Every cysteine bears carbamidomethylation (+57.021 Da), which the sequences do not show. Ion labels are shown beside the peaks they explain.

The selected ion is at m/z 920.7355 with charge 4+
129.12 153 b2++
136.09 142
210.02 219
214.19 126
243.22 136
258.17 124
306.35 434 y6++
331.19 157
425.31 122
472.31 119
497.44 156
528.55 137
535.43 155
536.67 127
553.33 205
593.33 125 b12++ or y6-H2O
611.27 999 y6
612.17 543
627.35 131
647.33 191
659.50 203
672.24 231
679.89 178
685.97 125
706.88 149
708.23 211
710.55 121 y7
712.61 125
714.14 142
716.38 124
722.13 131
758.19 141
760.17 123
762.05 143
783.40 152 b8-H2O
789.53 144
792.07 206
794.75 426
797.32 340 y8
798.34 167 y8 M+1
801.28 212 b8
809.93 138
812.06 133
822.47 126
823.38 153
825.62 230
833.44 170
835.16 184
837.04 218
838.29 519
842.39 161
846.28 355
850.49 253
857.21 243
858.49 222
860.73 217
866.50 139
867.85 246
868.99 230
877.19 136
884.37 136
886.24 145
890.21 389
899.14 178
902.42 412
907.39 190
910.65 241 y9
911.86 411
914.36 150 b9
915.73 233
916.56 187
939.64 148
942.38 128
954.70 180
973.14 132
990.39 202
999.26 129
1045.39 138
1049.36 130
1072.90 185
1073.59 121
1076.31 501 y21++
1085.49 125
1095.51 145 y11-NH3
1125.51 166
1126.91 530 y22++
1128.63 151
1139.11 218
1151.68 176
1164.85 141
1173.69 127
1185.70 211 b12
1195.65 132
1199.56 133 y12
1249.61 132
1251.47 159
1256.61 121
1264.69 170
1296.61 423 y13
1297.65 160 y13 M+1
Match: KKTADGVTLTGINQTGDQALQNKPSSDLSVPGNPAR picked at isotope +1 [80%]

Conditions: The material is from Sus scrofa domesticus. Sample conditions: strain: Duroc; material: seminal plasma extracellular vesicles; method: nano-LC C18, Orbitrap Fusion Lumos, positive mode, data-dependent acquisition. Proteolysis: trypsin. Ion dissociation was performed by HCD. Fragment m/z values are accurate only to about 0.5.